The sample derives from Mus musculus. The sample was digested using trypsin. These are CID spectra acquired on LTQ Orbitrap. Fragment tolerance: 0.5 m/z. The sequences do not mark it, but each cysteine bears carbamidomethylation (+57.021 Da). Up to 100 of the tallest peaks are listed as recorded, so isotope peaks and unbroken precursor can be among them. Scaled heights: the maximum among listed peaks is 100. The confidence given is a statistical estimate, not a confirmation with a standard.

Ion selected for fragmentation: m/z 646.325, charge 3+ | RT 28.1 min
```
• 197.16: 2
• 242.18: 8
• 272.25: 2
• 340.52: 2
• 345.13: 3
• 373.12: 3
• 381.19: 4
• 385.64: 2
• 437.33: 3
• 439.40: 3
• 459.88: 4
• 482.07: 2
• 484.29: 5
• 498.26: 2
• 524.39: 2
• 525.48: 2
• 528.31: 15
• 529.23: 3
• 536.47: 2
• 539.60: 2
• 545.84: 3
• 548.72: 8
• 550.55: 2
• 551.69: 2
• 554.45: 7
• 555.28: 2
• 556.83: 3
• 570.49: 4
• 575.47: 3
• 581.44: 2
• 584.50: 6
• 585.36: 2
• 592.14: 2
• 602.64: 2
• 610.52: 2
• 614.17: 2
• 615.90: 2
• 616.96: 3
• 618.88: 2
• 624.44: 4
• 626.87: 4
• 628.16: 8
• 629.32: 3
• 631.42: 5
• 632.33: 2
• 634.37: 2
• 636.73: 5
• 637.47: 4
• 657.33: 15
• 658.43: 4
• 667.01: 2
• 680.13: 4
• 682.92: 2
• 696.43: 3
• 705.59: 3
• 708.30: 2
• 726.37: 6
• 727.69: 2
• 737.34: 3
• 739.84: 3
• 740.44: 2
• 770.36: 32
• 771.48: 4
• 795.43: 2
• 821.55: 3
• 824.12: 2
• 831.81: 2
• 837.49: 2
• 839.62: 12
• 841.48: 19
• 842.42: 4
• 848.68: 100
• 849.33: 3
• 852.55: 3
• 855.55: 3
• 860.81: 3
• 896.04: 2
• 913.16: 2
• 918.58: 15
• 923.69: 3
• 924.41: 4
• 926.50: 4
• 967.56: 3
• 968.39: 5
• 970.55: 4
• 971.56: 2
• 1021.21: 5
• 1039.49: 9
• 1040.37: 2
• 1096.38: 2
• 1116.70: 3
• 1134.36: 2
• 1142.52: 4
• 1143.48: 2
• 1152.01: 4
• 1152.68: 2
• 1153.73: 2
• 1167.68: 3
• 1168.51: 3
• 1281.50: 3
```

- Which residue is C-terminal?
  Lysine (K)

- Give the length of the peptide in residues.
  18 amino acid residues.

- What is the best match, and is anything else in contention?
  LKPGGQVDGDEALEFYAK
ID confidence: firm, 99%
Alternatives: none in contention

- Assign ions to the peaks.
  381.19: y3+, 528.31: y4+, 657.33: y5+, 770.36: y6+, 841.48: y7+, 970.55: y8+, 1142.52: y10+, 848.68: y16++, 242.18: b2+, 581.44: b6+, 795.43: b8+, 852.55: b9+, 967.56: b10+, 484.29: b10++, 548.72: b11++, 1167.68: b12+, 896.04: b17++, 839.62: y16-H2O++, 529.23: y4+ isotope, 658.43: y5+ isotope, 842.42: y7+ isotope, 971.56: y8+ isotope, 1143.48: y10+ isotope

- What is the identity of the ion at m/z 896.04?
  The identity of the m/z 896.04 peak is b17++: the first 17 residues (LKPGGQVDGDEALEFYA), charge 2+.

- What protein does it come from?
  Inositol 1,4,5-trisphosphate-gated calcium channel ITPR1 (Itpr1, P11881), residues 2173 to 2190.

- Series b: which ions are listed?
  b2, b6, b8, b9, b10, b11, b12 and b17.

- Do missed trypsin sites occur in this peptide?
  None present.